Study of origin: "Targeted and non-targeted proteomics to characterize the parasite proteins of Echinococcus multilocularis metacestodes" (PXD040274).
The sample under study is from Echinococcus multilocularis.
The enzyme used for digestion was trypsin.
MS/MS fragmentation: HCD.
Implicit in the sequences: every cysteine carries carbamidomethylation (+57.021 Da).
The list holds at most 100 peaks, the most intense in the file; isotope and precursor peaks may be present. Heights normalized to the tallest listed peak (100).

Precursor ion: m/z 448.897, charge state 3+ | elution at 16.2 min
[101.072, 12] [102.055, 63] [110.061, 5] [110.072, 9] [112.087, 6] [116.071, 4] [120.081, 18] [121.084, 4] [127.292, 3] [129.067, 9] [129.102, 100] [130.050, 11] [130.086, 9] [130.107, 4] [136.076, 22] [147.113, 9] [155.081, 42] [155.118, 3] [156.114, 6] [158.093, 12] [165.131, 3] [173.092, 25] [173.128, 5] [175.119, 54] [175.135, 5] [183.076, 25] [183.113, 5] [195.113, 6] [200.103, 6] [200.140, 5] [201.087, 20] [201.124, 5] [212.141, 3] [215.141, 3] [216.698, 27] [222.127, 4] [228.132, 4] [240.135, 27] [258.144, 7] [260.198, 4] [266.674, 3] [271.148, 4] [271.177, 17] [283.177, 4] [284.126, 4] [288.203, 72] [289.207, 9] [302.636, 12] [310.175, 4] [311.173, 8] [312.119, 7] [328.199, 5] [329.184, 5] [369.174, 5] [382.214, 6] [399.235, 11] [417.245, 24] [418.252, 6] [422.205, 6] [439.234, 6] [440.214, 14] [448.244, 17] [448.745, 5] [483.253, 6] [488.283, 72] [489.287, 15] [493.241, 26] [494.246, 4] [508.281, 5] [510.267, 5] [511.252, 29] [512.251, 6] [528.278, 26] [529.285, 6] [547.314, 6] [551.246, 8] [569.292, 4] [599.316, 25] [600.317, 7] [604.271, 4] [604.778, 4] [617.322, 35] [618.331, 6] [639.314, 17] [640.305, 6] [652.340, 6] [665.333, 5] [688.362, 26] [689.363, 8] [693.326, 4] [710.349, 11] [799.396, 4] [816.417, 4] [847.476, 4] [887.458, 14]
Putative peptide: EAEKAQAEAELR (very high)
PTMs: none | Share of listed intensity explained: 58% | Bond coverage: 10 of 11 | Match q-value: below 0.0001 | Neutral mass: 1343.669 Da | Order not shown by the fragments: E1-A2
Peaks accounted for: 175.119 = y1; 288.203 = y2; 417.245 = y3; 488.283 = y4; 617.322 = y5; 688.362 = y6; 816.417 = y7; 887.458 = y8; 508.281 = y9^2+; 201.087 = b2; 158.093 = y1-NH3; 271.177 = y2-NH3; 399.235 = y3-H2O; 599.316 = y5-H2O; 799.396 = y7-NH3; 183.076 = b2-H2O; 312.119 = b3-H2O; 440.214 = b4-H2O; 511.252 = b5-H2O; 639.314 = b6-H2O; 710.349 = b7-H2O; 102.055 = a1; 173.092 = a2; 200.103 = internal AQ; 200.140 = internal KA; 240.135 = internal EK-H2O; 258.144 = internal EK; 311.173 = internal AEK-H2O; 328.199 = internal KAQ; 329.184 = internal AEK; 101.072 = Imm-Q; 112.087 = Imm-R-NH3; 289.207 = y2 isotope; 418.252 = y3 isotope; 489.287 = y4 isotope; 512.251 = b5-H2O isotope; 600.317 = y5-H2O isotope; 618.331 = y5 isotope; 689.363 = y6 isotope